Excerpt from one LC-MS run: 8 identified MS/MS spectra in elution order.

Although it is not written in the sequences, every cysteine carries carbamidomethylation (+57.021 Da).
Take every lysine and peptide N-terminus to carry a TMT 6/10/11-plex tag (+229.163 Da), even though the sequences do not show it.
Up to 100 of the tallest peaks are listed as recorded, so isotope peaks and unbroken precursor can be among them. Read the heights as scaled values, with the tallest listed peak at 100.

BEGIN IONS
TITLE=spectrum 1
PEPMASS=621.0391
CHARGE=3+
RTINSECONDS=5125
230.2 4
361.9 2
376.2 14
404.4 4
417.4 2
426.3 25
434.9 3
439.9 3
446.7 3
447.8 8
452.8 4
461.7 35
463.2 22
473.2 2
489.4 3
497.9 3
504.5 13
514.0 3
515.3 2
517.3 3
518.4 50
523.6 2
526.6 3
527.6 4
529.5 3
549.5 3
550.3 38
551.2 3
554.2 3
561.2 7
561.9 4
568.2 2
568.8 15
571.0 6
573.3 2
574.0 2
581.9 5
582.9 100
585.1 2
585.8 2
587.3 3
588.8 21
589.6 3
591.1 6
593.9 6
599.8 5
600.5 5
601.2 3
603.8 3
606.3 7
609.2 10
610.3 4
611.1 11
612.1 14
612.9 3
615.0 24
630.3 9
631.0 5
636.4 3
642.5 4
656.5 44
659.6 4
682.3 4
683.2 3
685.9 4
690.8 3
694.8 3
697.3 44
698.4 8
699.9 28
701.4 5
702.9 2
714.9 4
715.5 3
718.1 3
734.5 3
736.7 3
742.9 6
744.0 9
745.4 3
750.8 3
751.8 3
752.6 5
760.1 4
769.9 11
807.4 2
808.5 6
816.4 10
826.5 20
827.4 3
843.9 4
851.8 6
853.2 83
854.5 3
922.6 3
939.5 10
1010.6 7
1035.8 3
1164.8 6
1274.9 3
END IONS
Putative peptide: KYTALEFSSK (confident, 99%)
Chemical formula: C78[13C]12H144N15[15N]3O23
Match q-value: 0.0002
Neutral mass: 1860.095 Da
Order not fixed by the main ion series: Y2-T3
Annotated peaks: 376.2 (y1+); 426.3 (b3++); 461.7 (b4++); 463.2 (y2+); 518.4 (b5++); 550.3 (y3+); 551.2 (y3+ M+1); 582.9 (b6++); 587.3 (b1+); 615.0 (p-H2O+++); 656.5 (b7++); 697.3 (y4+); 698.4 (y4+ M+1); 699.9 (b8++); 826.5 (y5+); 827.4 (y5+ M+1); 922.6 (b4+); 939.5 (y6+); 1010.6 (y7+); 1035.8 (b5+)

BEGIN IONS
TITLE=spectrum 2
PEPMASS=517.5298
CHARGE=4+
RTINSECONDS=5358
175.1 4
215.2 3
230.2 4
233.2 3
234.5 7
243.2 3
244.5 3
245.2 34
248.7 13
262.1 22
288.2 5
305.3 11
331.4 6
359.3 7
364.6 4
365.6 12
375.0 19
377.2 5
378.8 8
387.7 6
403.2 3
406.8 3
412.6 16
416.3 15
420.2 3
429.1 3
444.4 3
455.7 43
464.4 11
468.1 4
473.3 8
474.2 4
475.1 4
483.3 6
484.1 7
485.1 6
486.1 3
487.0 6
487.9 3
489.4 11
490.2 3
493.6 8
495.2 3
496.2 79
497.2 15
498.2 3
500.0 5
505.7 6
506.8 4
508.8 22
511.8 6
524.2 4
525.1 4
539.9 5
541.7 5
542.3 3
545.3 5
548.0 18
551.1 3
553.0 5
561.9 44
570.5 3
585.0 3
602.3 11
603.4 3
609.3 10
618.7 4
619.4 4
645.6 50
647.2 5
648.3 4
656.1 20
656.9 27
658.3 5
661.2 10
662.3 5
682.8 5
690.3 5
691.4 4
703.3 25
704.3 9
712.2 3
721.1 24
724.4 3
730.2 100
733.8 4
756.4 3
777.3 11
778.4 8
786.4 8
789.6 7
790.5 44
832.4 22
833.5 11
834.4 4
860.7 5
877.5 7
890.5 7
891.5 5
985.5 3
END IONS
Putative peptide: EHIFTQHLETWQLR (confident, 99%)
Chemical formula: C92[13C]4H144N25[15N]O25
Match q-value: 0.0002
Neutral mass: 2066.090 Da
Order not fixed by the main ion series: E1-H2, T5-Q6
Annotated peaks: 175.1 (y1+); 248.7 (b2++); 288.2 (y2+); 305.3 (b3++); 375.0 (b7+++); 378.8 (b4++); 412.6 (b8+++); 416.3 (y3+); 455.7 (b9+++); 464.4 (y7-H2O++); 489.4 (b10+++); 493.6 (b6++); 496.2 (b2+); 497.2 (b2+ M+1); 561.9 (b7++); 602.3 (y4+); 603.4 (y4+ M+1); 609.3 (b3+); 656.1 (y10++); 703.3 (y5+); 704.3 (y5+ M+1); 721.1 (y11-H2O++); 730.2 (y11++); 756.4 (b4+); 786.4 (y12++); 832.4 (y6+); 833.5 (y6+ M+1); 985.5 (b6+)

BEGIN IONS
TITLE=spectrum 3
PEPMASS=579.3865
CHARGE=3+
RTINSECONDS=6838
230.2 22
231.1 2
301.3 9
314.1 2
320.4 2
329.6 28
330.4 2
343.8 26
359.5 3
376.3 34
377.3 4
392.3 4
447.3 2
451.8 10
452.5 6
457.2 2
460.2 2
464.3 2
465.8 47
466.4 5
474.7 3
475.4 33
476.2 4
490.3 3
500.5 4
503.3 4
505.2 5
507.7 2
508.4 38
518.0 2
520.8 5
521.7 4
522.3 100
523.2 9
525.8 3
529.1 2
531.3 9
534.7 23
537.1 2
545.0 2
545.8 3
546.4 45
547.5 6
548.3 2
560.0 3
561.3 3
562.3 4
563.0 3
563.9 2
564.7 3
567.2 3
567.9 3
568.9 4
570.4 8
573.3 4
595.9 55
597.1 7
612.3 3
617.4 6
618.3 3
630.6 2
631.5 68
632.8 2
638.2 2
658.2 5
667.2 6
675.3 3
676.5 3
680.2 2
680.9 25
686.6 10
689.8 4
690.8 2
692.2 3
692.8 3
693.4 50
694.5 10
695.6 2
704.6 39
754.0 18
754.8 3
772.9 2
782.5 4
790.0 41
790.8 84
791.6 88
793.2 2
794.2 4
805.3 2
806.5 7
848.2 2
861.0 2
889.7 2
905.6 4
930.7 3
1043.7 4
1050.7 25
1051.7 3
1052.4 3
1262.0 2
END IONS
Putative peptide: VKPFLFAVK (confident, 99%)
Chemical formula: C78[13C]12H145N14[15N]3O16
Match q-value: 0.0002
Neutral mass: 1735.138 Da
Order not fixed by the main ion series: P3-F4
Annotated peaks: 301.3 (a1+); 343.8 (b2++); 376.3 (y1+); 377.3 (y1+ M+1); 465.8 (b4++); 475.4 (y2+); 476.2 (y2+ M+1); 522.3 (b5++); 546.4 (y3+); 547.5 (y3+ M+1); 595.9 (b6++); 631.5 (b7++); 680.9 (b8++); 686.6 (b2+); 693.4 (y4+); 694.5 (y4+ M+1); 704.6 (y8++); 806.5 (y5+); 930.7 (b4+); 1043.7 (b5+); 1050.7 (y7+); 1051.7 (y7+ M+1); 1262.0 (b7+)

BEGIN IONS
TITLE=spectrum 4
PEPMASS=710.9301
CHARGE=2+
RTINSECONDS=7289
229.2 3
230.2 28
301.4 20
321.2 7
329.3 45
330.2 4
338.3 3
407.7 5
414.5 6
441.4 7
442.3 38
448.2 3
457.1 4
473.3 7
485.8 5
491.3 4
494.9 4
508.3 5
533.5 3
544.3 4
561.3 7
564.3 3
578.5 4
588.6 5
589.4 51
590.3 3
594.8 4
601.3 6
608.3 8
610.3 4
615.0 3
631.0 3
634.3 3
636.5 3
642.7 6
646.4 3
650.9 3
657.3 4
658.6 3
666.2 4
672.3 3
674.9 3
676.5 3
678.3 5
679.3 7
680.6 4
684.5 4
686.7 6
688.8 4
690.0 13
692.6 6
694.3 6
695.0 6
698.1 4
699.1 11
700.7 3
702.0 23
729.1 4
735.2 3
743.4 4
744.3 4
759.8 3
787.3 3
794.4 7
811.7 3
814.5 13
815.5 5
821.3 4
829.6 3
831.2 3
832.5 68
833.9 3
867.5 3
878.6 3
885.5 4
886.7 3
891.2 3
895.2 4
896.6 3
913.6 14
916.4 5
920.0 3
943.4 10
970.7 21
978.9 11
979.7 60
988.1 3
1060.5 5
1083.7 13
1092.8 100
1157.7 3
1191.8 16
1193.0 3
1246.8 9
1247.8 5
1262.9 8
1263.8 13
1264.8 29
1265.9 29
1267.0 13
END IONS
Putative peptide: VIFPQVGIYR (confident, 99%)
Chemical formula: C66[13C]4H110N15[15N]O15
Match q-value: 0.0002
Neutral mass: 1419.846 Da
Order not fixed by the main ion series: P4-Q5
Annotated peaks: 301.4 (a1+); 321.2 (y2-NH3+); 329.3 (b1+); 338.3 (y2+); 414.5 (a2+); 442.3 (b2+); 491.3 (y4-NH3+); 508.3 (y4+); 589.4 (b3+); 590.3 (b3+ M+1); 658.6 (a4+); 702.0 (p-H2O++); 814.5 (b5+); 832.5 (y7+); 896.6 (b6-NH3+); 913.6 (b6+); 970.7 (b7+); 979.7 (y8+); 1083.7 (b8+); 1092.8 (y9+); 1246.8 (b9+); 1247.8 (b9+ M+1)

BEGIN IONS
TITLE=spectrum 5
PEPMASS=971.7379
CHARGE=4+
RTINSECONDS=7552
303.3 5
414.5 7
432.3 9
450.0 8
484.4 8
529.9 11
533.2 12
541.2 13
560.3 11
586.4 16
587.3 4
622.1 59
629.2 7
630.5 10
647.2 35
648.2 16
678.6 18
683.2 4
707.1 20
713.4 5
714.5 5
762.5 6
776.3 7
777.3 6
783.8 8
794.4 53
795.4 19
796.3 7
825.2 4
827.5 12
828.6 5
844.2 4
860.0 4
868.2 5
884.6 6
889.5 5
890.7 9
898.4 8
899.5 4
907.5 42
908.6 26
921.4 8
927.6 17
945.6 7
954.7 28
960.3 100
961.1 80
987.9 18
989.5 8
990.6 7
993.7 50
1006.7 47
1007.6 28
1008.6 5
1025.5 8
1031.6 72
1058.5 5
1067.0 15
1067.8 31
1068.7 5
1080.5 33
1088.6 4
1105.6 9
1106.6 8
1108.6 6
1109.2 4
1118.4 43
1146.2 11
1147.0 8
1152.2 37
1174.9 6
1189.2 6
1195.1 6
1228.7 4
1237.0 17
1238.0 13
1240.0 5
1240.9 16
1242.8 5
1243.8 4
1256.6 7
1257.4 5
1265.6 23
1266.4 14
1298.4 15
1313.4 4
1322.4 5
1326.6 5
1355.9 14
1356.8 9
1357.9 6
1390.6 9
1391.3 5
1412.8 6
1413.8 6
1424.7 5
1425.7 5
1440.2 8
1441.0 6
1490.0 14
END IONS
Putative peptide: TTQPGIACLALGPDQHTAATGGMDGQVVLFNTEQR (confident, 99%)
Chemical formula: C162[13C]4H268N47[15N]O55S2
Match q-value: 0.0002
Neutral mass: 3882.922 Da
Order not fixed by the main ion series: T1-Q3, P4-I6, P13-H16, T17-A18, A19-G21, D24-Q26, T32-R35
Annotated peaks: 432.3 (y3+ or b2+); 450.0 (b7++); 529.9 (b8++); 533.2 (y4+); 560.3 (b3+); 586.4 (b9++); 622.1 (b10++); 647.2 (y5+); 648.2 (y5+ M+1); 678.6 (b11++); 707.1 (b12++); 794.4 (y6+); 795.4 (y6+ M+1); 827.5 (b6+); 828.6 (b6+ M+1); 889.5 (y7-H2O+); 898.4 (b7+); 899.5 (b7+ M+1); 907.5 (y7+); 908.6 (y7+ M+1); 945.6 (b16++); 1006.7 (y8+); 1007.6 (y8+ M+1); 1031.6 (b18++); 1088.6 (y9-NH3+); 1105.6 (y9+); 1146.2 (b21++); 1174.9 (b22++); 1237.0 (y23++); 1240.0 (b23++); 1242.8 (b10+); 1243.8 (b10+ M+1); 1265.6 (y24++); 1355.9 (b11+); 1356.8 (b11+ M+1); 1390.6 (b26++); 1412.8 (b12+)

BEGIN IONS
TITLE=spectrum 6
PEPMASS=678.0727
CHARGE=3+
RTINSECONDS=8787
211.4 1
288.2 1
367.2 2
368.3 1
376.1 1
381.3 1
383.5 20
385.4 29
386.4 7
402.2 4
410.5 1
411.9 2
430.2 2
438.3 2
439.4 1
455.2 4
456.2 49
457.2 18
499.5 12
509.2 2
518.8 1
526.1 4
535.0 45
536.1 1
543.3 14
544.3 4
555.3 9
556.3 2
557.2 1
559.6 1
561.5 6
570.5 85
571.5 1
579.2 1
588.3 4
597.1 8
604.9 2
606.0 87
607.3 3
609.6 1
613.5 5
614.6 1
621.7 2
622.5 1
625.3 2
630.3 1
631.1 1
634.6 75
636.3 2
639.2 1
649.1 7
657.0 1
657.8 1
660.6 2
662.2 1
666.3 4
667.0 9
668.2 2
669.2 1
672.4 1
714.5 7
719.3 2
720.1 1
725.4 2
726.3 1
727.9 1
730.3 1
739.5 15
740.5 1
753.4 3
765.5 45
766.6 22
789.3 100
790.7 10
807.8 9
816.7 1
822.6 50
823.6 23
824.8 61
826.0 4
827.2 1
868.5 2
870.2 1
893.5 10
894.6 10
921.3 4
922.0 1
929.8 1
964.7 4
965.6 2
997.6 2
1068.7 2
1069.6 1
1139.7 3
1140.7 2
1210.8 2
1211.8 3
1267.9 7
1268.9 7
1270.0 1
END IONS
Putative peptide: SLIPLDEAAAGPLVAPLR (confident, 99%)
Chemical formula: C90[13C]4H159N22[15N]O26
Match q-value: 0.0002
Neutral mass: 2031.196 Da
Order not fixed by the main ion series: S1-I3, P4-L5, D6-E7, P12-L13, P16-R18
Annotated peaks: 383.5 (y7++); 385.4 (y3+); 386.4 (y3+ M+1); 402.2 (a2+); 456.2 (y4+); 457.2 (y4+ M+1); 499.5 (b7++); 535.0 (b8++); 543.3 (b3+); 544.3 (b3+ M+1); 555.3 (y5+); 556.3 (y5+ M+1); 570.5 (b9++); 597.1 (b10-H2O++); 606.0 (b10++); 634.6 (b11++); 739.5 (b13++); 753.4 (b5+); 765.5 (y7+); 766.6 (y7+ M+1); 789.3 (b14++); 822.6 (y8+); 823.6 (y8+ M+1); 824.8 (b15++); 893.5 (y9+); 964.7 (y10+); 965.6 (y10+ M+1); 1068.7 (b8+); 1069.6 (b8+ M+1); 1139.7 (b9+); 1140.7 (b9+ M+1)

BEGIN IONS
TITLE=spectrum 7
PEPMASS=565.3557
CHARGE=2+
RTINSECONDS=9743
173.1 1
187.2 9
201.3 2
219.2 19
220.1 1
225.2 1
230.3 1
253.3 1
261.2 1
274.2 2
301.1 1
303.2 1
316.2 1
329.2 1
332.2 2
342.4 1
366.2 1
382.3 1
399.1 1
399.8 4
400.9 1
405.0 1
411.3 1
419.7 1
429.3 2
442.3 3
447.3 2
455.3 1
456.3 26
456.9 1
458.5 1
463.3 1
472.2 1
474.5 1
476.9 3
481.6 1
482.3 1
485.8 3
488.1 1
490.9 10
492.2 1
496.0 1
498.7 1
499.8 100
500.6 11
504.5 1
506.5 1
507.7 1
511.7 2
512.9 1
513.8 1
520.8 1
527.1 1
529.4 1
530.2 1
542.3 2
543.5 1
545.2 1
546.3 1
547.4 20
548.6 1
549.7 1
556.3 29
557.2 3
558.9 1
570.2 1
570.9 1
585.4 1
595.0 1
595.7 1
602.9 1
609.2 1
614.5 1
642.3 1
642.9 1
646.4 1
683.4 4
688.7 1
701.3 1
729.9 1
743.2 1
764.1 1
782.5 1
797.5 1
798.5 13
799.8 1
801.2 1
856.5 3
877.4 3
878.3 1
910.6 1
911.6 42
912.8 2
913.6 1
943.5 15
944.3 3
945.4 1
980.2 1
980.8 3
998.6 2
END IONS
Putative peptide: VLQLDLSL (confident, 99%)
Chemical formula: C49[13C]4H93N10[15N]O15
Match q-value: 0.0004
Neutral mass: 1128.697 Da
Order not fixed by the main ion series: V1-L2, Q3-L4
Annotated peaks: 219.2 (y2+); 442.3 (b2+); 447.3 (y4+); 556.3 (p-H2O++); 683.4 (b4+); 798.5 (b5+); 911.6 (b6+); 980.8 (b7-H2O+); 998.6 (b7+)

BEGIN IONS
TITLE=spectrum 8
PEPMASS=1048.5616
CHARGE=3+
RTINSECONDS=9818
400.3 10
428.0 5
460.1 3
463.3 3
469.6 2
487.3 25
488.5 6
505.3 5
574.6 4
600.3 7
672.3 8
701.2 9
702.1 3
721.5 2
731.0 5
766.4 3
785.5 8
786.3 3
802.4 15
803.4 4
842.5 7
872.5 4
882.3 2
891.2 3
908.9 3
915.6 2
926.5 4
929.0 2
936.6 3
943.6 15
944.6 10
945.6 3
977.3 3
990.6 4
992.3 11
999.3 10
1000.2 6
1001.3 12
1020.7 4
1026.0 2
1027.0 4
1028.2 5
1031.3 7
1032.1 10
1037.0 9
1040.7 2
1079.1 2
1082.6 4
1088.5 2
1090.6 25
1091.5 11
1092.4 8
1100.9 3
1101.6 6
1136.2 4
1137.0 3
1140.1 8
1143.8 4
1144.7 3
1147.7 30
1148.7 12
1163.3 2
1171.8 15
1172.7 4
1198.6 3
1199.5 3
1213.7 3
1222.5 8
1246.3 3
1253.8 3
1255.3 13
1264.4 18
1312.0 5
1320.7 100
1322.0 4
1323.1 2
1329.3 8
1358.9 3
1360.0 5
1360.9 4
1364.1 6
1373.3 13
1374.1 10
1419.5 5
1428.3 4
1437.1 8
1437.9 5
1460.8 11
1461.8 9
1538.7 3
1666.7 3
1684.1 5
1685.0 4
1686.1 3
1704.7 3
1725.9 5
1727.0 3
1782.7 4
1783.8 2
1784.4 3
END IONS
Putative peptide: ETIVISAFGPDTPNDTLVEITTLSQPR (confident, 99%)
Chemical formula: C136[13C]4H228N33[15N]O47
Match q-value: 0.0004
Neutral mass: 3142.663 Da
Order not fixed by the main ion series: E1-I5, P10-T12, P13-L17, V18-I20, P26-R27
Annotated peaks: 400.3 (y3+); 487.3 (y4+); 488.5 (y4+ M+1); 600.3 (y5+); 785.5 (b5+); 802.4 (y7+); 803.4 (y7+ M+1); 842.5 (y15++); 872.5 (b6+); 943.6 (b7+); 992.3 (b17-H2O++); 999.3 (y18++); 1001.3 (b17++); 1090.6 (b8+); 1091.5 (b8+ M+1); 1143.8 (y10+); 1144.7 (y10+ M+1); 1147.7 (b9+); 1148.7 (b9+ M+1); 1171.8 (b20++); 1222.5 (b21++); 1329.3 (b23++); 1437.1 (b25++); 1460.8 (b12+); 1461.8 (b12+ M+1)

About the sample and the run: Sample organism: Paratrimastix pyriformis. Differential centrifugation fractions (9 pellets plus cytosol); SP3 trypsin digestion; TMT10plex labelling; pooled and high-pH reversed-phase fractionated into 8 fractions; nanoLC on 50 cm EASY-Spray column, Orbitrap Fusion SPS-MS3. Sample conditions: material: cells; tmt channels: differential centrifugation subcellular fractions (LOPIT). Protease used: trypsin. Note that the data were acquired on Orbitrap Fusion with CID fragmentation. Low-resolution MS/MS; allow 0.5 m/z on fragment masses.